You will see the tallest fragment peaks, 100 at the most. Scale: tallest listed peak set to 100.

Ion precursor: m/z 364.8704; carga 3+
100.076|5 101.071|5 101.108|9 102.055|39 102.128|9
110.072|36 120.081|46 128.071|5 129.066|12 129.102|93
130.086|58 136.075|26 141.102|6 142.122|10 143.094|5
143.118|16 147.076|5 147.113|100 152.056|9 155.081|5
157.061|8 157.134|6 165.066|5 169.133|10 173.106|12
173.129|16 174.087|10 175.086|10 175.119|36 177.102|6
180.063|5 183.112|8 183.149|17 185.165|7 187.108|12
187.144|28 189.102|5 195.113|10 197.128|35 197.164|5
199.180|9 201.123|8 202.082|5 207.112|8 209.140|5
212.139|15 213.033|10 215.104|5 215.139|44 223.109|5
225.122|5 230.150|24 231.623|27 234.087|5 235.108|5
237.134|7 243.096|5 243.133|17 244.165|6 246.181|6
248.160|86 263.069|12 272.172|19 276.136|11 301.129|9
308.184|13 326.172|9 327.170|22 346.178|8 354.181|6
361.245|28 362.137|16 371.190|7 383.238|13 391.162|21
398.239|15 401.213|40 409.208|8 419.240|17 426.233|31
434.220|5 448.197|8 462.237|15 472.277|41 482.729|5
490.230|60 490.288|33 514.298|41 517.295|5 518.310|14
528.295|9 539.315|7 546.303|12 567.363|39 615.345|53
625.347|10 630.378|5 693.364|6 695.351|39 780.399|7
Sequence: KM[+15.9949]DVLEITK (prob. 0.99)
Mods: oxidation on M2
Formula: C47H85N11O16S
Share of listed intensity explained: 39%
Bonds covered: 7 of 8
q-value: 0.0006
Protein match: Titin isoform X1 (ttn.2, A0AC58GHF7)
Location: 17502-17510
Observed mass: 1091.589 Da
Order taken from the database: K1-M2
Labelled peaks: [(101.108, "a1"), (102.055, "immonium E"), (129.102, "y1-H2O"), (130.086, "y1-NH3"), (147.113, "y1"), (212.139, "b2-CH4SO"), (230.150, "y2-H2O"), (237.134, "y4-NH3++"), (248.160, "y2"), (276.136, "b2"), (361.245, "y3"), (362.137, "int M[+15.9949]DV"), (391.162, "b3"), (426.233, "b4-CH4SO"), (462.237, "a4"), (472.277, "y4-H2O"), (490.230, "b4"), (490.288, "y4"), (539.315, "b5-CH4SO")]

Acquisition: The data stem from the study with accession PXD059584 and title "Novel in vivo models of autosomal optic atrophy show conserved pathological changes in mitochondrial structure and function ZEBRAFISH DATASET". Sample organism: Danio rerio. Experimental condition: material: larval heads. Cleavage enzyme: trypsin. Note that the instrument was Q Exactive. Where isotope peaks gave a fragment's charge, it was converted to its singly charged m/z.